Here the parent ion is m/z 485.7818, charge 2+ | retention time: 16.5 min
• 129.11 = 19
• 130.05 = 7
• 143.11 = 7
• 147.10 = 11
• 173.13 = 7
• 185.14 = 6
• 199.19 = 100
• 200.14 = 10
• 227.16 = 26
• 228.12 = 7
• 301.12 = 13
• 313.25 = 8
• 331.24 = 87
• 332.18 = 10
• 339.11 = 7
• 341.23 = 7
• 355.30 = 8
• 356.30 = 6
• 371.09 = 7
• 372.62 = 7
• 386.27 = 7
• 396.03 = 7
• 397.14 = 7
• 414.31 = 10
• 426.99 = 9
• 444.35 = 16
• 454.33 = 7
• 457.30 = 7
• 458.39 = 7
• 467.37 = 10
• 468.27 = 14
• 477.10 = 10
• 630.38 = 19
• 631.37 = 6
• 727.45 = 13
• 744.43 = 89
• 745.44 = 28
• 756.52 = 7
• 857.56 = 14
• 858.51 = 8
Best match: IINGEIPSK
Chance of being right: 0.99
Lower-ranked matches: none close
Modifications: none; Molecular formula: C43H75N11O14; Calculated mass: 969.5495 Da; Matched intensity: 70%; From protein: Histidine triad (HIT) protein (Ccel_2095, B8I407); Position in protein: 9-17; Measured neutral mass: 969.549 Da; Order not fixed by the main ion series: G4-E5, P7-S8
Explained peaks:
y1-H2O 129.11
y1 147.10
a2 199.19
b2 227.16
a3 or y3-H2O 313.25
y3 331.24
b3 341.23
y4 444.35
prec-H2O^2 477.10
y6 630.38
y6+i 631.37
y7-NH3 727.45
y7 744.43
y7+i 745.44
y8 857.56
y8+i 858.51

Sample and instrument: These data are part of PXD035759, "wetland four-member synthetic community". The sample: organism: Ruminiclostridium cellulolyticum + Desulfovibrio vulgaris + Methanospirillum hungatei + Methanosaeta concilii; strain: H10 + Hildenborough + JF-1 + GP6; material: cells (quad-culture cell pellet); medium: modified VM medium with 10 g/L cellulose. The proteins had been digested by trypsin. The spectra come from LTQ Orbitrap Elite, and fragmentation was by HCD. The fragment scans are low resolution (about ±0.5 m/z).